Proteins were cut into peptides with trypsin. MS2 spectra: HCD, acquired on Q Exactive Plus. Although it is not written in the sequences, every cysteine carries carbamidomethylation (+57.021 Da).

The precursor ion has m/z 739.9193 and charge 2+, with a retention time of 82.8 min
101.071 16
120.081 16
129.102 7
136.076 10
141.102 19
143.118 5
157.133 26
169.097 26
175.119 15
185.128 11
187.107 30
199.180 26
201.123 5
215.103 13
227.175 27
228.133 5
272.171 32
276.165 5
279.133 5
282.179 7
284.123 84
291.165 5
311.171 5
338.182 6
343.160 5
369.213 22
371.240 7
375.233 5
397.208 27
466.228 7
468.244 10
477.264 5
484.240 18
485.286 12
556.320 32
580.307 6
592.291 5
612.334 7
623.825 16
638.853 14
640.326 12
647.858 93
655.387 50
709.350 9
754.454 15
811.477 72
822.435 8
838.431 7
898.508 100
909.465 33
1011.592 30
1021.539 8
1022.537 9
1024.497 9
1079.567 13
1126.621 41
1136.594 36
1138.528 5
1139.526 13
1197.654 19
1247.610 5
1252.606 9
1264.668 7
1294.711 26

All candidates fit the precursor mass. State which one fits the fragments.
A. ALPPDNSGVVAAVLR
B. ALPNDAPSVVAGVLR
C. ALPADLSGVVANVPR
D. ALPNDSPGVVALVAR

C
b and y ions that find a matching peak: 7 for A, 6 for B, 17 for C and 7 for D.

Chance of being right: 0.99
Peak identities: {"internal PA-28": 141.102, "a2": 157.133, "internal PA": 169.097, "y1": 175.119, "b2": 185.128, "internal LS": 201.123, "y2": 272.171, "b3": 282.179, "internal PAD": 284.123, "internal NVP": 311.171, "y3": 371.240, "internal LPAD": 397.208, "b5": 468.244, "internal PADLS": 484.240, "y4": 485.286, "y5": 556.320, "y13-18(2+)": 638.853, "y13(2+)": 647.858, "y6": 655.387, "y7": 754.454, "y8": 811.477, "y9": 898.508, "y10": 1011.592, "y11": 1126.621, "y12": 1197.654, "y13": 1294.711}